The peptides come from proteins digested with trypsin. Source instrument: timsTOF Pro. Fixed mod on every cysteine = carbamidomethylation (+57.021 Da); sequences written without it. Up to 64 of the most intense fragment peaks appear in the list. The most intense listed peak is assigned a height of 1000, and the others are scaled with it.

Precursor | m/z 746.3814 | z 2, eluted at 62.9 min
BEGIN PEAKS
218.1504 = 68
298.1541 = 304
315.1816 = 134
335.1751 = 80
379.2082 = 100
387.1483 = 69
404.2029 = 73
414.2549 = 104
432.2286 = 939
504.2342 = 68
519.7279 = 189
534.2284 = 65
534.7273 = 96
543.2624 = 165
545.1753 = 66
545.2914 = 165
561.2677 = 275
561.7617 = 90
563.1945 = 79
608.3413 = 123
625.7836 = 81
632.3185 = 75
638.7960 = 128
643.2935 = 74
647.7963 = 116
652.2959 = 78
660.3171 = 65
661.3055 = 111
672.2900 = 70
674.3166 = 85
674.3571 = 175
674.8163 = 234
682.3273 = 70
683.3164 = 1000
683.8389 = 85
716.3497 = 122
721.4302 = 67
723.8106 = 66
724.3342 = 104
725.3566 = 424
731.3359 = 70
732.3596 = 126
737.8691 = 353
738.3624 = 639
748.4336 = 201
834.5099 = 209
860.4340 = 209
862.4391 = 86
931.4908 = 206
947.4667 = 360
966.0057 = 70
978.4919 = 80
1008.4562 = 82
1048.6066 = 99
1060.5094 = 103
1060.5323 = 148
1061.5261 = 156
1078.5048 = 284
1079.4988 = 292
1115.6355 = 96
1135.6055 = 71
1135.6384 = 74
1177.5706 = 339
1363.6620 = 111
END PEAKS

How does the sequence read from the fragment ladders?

Converting the precursor at m/z 746.3814 (2+) to neutral mass gives 1490.748 Da.

Reading from the C-terminal end, the y series starts at water plus a proton (19.018):
y 335.1751: +316.1573 = residues not identified by this step
y 432.2286: +97.0535 = P
y 561.2677: +129.0391 = E
y 674.3571: +113.0894 = L/I
y 860.4340: +186.0769 = W
y 947.4667: +87.0327 = S
y 1078.5048: +131.0381 = M
y 1177.5706: +99.0658 = V
y 1363.6620: +186.0914 = W
Remaining mass between the last y ion and MH+: 128.09 = K

The b series is read from the N-terminus and starts from a proton (1.007):
b2 315.1816: +314.1743 = perhaps K + W (order unknown)
b3 414.2549: +99.0733 = V
b4 545.2914: +131.0365 = M
b5 632.3185: +87.0271 = S
b7 931.4908: +299.1723 = perhaps L/I + W (order unknown)
b8 1060.5323: +129.0415 = E

Combined: KWVMSWLEP[316.1573 Da]. These steps give only the mass of each gap. I and L are not distinguished.

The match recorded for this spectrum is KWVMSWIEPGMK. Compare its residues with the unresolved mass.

Gap 316.1573 -> GMK (316.157)
The whole peptide comes to 1490.741 Da, against 1490.748 measured.

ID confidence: firm
Annotation:
mz,ion
432.2286,y4
947.4667,y8
737.8691,precursor-NH3++
1177.5706,y10
298.1541,b2-NH3
1079.4988,y9 isotope
1078.5048,y9
561.2677,y5
860.4340,y7
931.4908,b7
674.3571,y6
543.2624,y5-H2O
545.2914,b4
1060.5323,b8
315.1816,b2
1363.6620,y11
414.2549,b3
1060.5094,y9-H2O
335.1751,y3
632.3185,b5
682.3273,y11++